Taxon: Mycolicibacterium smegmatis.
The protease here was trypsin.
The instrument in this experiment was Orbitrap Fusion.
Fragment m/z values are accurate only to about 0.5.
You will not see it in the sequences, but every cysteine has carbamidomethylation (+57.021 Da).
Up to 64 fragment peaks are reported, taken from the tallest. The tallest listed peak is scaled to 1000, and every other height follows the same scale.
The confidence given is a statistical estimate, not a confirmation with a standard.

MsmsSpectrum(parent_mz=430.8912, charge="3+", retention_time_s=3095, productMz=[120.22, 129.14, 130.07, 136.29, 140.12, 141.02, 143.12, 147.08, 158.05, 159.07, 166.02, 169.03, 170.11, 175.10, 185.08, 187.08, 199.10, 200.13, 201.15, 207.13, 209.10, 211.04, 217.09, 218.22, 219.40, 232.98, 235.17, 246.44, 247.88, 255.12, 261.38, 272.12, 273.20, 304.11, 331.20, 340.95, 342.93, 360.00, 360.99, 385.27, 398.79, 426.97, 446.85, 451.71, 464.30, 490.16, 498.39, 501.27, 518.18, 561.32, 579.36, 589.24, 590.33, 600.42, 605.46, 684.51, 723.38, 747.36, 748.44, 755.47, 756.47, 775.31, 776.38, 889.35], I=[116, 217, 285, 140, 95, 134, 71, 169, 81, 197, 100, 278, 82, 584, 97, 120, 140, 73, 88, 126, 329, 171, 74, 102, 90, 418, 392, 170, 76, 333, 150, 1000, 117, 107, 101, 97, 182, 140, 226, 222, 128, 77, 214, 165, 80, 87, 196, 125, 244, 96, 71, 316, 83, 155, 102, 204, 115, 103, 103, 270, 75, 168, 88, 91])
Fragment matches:
* 175.10 = y_1 +R
* 272.12 = y_2 +P
* 385.27 = y_3 +I
* 498.39 = y_4 +L
* 684.51 = y_5 +W
* 342.93 = y_5^2
* 755.47 = y_6 +A
* 446.85 = y_7^2 +H
* 187.08 = b_2 +EG
* 304.11 = b_6^2
* 255.12 = y_2-NH3
* 169.03 = b_2-H2O
* 518.18 = b_5-H2O
* 589.24 = b_6-H2O
* 775.31 = b_7-H2O
* 501.27 = b_9-H2O^2
* 159.07 = immonium W
* 590.33 = b_6-H2O 13C
* 756.47 = y_6 13C
* 776.38 = b_7-H2O 13C
Peptide candidates:
- EGDPHAWLIPR (confidence 0.99)
Modified residues: none
Chemical formula: C59H87N17O16
Calculated mass: 1289.6517 Da
Explained intensity: 45%
Cleavages seen: 8 of 10
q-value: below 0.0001
Measured neutral mass: 1289.652 Da
Residues the ladder does not order: E1-G2, D3-P4